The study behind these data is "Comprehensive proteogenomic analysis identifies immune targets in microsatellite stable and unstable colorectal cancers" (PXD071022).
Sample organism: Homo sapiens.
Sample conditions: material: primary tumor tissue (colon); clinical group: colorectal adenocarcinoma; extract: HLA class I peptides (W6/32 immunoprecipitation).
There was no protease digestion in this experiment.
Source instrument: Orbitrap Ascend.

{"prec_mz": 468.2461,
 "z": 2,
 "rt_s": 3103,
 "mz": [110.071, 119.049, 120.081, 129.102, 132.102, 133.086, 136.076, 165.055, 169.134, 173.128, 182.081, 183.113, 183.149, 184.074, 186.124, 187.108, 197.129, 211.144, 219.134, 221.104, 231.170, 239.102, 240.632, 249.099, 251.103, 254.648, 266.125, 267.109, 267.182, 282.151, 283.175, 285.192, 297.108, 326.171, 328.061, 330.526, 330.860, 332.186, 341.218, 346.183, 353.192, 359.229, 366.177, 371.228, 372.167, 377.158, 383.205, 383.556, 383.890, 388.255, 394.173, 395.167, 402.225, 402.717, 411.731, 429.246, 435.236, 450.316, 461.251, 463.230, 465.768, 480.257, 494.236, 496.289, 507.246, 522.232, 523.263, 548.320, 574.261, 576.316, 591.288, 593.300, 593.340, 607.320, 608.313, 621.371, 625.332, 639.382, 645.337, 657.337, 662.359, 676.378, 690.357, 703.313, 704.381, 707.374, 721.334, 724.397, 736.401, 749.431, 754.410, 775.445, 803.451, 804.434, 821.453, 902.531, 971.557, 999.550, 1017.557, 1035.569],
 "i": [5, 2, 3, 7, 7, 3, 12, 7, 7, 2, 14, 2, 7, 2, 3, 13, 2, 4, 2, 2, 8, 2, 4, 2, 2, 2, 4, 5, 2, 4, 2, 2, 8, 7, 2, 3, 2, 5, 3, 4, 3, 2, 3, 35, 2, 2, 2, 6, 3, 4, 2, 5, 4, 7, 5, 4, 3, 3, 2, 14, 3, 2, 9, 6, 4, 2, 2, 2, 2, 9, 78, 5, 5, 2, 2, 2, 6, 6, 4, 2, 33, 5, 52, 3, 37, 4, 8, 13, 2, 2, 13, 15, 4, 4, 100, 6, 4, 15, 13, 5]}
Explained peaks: 136.08: imm(Y); 182.08: y1; 186.12: b2; 254.65: b6-H2O²⁺; 267.18: b3-H2O; 285.19: b3; 297.11: y2; 429.25: b5; 507.25: y4; 621.37: b7-H2O; 639.38: b7; 736.40: b8-H2O; 754.41: b8
Best match: GKVGSPLDY, 90%
Modifications: none
Molecular formula: C42H66N10O14
Mass error: +1.8 ppm
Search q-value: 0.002
Protein match: Remodeling and spacing factor 1 (RSF1, Q96T23)
Protein's organism: Homo sapiens
Order taken from the database: G1-K2, G4-S5, P6-L7